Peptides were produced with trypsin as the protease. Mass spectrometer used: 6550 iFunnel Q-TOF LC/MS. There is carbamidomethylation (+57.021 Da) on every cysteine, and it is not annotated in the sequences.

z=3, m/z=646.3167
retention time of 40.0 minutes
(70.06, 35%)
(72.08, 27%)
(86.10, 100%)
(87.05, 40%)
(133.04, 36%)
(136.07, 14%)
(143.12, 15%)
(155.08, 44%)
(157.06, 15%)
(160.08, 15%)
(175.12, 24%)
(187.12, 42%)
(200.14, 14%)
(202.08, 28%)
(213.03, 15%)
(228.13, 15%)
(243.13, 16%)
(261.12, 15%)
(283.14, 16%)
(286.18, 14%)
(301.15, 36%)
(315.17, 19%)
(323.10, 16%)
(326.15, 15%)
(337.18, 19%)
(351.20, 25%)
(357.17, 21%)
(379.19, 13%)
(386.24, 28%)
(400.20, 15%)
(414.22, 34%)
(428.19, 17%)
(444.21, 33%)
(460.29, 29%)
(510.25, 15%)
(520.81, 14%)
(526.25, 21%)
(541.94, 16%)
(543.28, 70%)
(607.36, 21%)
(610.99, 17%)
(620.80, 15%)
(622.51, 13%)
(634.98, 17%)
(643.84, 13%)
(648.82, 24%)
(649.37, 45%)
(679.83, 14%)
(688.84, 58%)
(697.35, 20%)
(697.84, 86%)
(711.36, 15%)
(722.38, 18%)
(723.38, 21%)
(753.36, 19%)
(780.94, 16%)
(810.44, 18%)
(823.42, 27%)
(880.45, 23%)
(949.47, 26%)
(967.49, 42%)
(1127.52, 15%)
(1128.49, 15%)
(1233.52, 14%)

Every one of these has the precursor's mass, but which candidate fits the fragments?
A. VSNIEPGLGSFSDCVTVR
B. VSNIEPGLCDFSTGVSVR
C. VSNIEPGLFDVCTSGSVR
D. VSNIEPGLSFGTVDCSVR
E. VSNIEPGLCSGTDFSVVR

Candidate E: VSNIEPGLCSGTDFSVVR. b and y ions matched: 8 for A, 10 for B, 8 for C, 9 for D and 14 for E.

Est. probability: 99%
Explained peaks:
175.12 y(1)+ +R
460.29 y(4)+ +SVV
607.36 y(5)+ +F
722.38 y(6)+ +D
823.42 y(7)+ +T
880.45 y(8)+ +G
967.49 y(9)+ +S
1127.52 y(10)+ +C
620.80 y(11)++ +L
697.84 y(13)++ +PG
301.15 b(3)+ +VSN
543.28 b(5)+ +IE
697.35 b(7)+ +PG
810.44 b(8)+ +L
949.47 y(9)-H2O+
688.84 y(13)-H2O++
753.36 y(14)-H2O++
283.14 b(3)-H2O+
526.25 b(5)-NH3+
155.08 internal-PG
202.08 internal-SN
243.13 internal-IE
286.18 internal-SVV
315.17 internal-SNI
357.17 internal-NIE
444.21 internal-SNIE
70.06 P immonium
72.08 V immonium
86.10 L/I immonium
87.05 N immonium
133.04 C(cam) immonium